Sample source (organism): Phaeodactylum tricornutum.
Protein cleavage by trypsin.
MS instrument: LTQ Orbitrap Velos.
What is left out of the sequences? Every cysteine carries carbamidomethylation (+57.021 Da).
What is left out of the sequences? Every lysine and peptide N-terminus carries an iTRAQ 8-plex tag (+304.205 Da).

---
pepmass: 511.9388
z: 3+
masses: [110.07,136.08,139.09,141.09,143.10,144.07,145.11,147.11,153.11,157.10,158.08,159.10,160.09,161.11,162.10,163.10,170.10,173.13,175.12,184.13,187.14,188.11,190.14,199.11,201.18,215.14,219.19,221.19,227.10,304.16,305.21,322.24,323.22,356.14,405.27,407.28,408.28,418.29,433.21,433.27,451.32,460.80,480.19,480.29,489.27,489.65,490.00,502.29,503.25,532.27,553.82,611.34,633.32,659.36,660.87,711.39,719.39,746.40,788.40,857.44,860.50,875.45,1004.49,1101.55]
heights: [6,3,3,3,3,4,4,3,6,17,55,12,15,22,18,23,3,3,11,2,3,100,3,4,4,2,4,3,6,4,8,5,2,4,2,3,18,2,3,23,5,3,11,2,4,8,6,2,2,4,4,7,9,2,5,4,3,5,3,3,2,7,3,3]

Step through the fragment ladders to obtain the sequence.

Neutral mass 1532.795 Da (precursor m/z 511.9388, 3+).

y ions: C-terminus first, starting mass water plus a proton (19.018):
y1 175.12: +156.10 = R
y2 304.16: +129.04 = E
y3 433.21: +129.05 = E
y4 532.27: +99.06 = V
y5 633.32: +101.05 = T
y6 746.40: +113.08 = L/I
y7 875.45: +129.05 = E
y8 1004.49: +129.04 = a gap consistent with E
y9 1101.55: +97.06 = P
Step from the final y ion to the whole peptide (MH+): 432.25 = Q with the terminal +304.21

Beginning at a proton (1.007), read the b ions from the N-terminus:
b1 433.27: +432.26 = Q with the terminal +304.21
b3 659.36: +226.09 = a gap consistent with E + P
b4 788.40: +129.04 = E

What the steps support is QP[gap 129.04]ELTVEER; they leave the rest open. Each L may be isoleucine.

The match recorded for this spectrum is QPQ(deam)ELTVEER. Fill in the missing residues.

129.04: Q(deam), 129.043 by calculation
Its calculated mass is 1532.799 Da, and the precursor gives 1532.795.

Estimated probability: 99%
Explained peaks:
| m/z | ion |
|---|---|
| 175.12 | y1 |
| 304.16 | y2 |
| 405.27 | a1 |
| 433.21 | y3 |
| 433.27 | b1 |
| 532.27 | y4 |
| 633.32 | y5 |
| 659.36 | b3 |
| 746.40 | y6 |
| 788.40 | b4 |
| 857.44 | y7-H2O |
| 875.45 | y7 |
| 1004.49 | y8 |
| 1101.55 | y9 |